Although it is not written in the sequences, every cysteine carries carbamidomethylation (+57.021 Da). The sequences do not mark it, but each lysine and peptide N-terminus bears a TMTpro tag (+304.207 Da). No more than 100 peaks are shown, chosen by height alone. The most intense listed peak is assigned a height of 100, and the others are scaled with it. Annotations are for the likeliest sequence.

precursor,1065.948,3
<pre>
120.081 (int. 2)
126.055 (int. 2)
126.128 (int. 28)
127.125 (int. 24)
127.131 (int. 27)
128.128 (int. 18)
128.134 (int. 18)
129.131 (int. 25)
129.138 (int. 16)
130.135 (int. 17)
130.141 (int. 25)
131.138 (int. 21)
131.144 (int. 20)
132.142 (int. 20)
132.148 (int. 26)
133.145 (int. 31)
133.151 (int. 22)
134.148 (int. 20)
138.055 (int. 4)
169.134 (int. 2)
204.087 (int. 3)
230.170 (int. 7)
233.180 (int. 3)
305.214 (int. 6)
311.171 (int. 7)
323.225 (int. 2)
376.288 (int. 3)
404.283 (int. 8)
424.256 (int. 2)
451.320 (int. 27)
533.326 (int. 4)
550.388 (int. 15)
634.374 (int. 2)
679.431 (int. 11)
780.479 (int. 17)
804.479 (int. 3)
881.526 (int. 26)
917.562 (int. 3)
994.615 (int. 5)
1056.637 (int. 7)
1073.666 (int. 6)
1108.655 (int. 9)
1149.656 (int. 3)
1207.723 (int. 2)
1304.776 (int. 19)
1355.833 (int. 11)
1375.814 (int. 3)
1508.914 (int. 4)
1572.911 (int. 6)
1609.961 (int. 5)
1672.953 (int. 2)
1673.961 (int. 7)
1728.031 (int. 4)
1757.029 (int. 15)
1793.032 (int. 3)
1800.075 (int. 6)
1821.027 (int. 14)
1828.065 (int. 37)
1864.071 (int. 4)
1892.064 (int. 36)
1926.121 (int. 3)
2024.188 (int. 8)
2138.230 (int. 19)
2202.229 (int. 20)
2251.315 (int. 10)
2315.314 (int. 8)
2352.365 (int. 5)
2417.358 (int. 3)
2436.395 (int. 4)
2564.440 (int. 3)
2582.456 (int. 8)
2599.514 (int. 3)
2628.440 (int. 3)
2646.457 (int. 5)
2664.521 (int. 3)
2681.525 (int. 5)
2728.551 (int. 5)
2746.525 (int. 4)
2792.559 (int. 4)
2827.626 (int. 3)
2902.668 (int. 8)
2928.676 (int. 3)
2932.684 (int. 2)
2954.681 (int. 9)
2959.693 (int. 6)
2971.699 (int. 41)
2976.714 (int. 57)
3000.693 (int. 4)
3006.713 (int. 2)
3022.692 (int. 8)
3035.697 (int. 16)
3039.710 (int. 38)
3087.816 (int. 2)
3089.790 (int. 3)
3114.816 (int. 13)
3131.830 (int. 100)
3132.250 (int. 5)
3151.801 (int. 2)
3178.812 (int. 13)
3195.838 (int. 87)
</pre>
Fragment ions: imm. F = 120.081; tag reporter = 126.128; tag reporter = 127.125; tag reporter = 127.131; tag reporter = 128.128; tag reporter = 128.134; tag reporter = 129.131; tag reporter = 129.138; tag reporter = 130.135; tag reporter = 130.141; tag reporter = 131.138; tag reporter = 131.144; tag reporter = 132.142; tag reporter = 132.148; tag reporter = 133.145; tag reporter = 133.151; tag reporter = 134.148; intact tag = 305.214; PVN internal = 311.171; a1 = 376.288; b1 = 404.283; PVNI internal = 424.256; y1 = 451.320; b2 = 533.326; y2 = 550.388; b3 = 634.374; y3 = 679.431; y4 = 780.479; b5 = 804.479; y5 = 881.526; b6 = 917.562; y6 = 994.615; b7-NH3 = 1056.637; b7 = 1073.666; y7 = 1108.655; b19-NH3++ = 1149.656; y8 = 1207.723; y9 = 1304.776; y10 = 1375.814; b12-CH4SO = 1508.914; b12 = 1572.911; b13-CH4SO = 1609.961; b13 = 1673.961; b14-CH4SO = 1757.029; a14 = 1793.032; b14 = 1821.027; b15-CH4SO = 1828.065; a15 = 1864.071; b15 = 1892.064; b17-CH4SO = 2024.188; b18-CH4SO = 2138.230; b18 = 2202.229; b19-CH4SO = 2251.315; b19 = 2315.314; b20-CH4SO = 2352.365; b22-CH4SO = 2582.456; y22-CH4SO = 2599.514; b22-H2O = 2628.440; b22 = 2646.457; b23-CH4SO = 2681.525; y23-CH4SO = 2728.551; y23 = 2792.559; prec = 3195.838
Proposed sequence: VETGILRPGM[Oxidation]VVTFAPVNITTEVK
Probability: 99%
Calculated monoisotopic mass: 3194.8234 Da
Matched intensity: 68%
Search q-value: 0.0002

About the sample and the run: Source organism: Rattus norvegicus. Sample details: material: hippocampus; time: young adult (8 weeks old at start); tmt mix: ethanol gavage and water gavage rats; fraction: 12. Protein digestion was performed with trypsin. Instrument: Q Exactive HF.